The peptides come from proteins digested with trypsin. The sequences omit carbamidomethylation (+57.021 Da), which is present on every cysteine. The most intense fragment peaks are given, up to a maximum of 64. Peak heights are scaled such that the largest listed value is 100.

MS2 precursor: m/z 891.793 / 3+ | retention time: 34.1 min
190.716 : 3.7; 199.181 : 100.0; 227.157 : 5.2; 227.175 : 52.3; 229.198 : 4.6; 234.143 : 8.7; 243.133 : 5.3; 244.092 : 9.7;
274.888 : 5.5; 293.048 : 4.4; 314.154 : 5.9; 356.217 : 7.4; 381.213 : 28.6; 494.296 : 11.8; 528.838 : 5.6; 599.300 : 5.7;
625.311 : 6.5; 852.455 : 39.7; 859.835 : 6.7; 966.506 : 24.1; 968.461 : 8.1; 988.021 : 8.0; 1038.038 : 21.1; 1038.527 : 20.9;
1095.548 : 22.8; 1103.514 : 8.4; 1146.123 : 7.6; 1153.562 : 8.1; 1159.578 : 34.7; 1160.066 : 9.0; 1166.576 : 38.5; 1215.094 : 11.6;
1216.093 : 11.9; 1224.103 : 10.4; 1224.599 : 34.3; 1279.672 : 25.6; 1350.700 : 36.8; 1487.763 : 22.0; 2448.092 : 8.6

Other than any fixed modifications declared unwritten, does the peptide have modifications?
The answer is no.

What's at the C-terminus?
That is lysine (K).

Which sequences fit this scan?
  LLENETMELLHAIAENPNFLFSK - 99%

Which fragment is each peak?
234.143 y2
381.213 y3
494.296 y4
852.455 y7
966.506 y8
1095.548 y9
1166.576 y10
1279.672 y11
1350.700 y12
1487.763 y13
1038.038 y18^2
1159.578 y20^2
1224.103 y21^2
227.175 b2
356.217 b3
599.300 b5
1215.094 y21-H2O^2
199.181 a2
243.133 internal LE
244.092 internal EN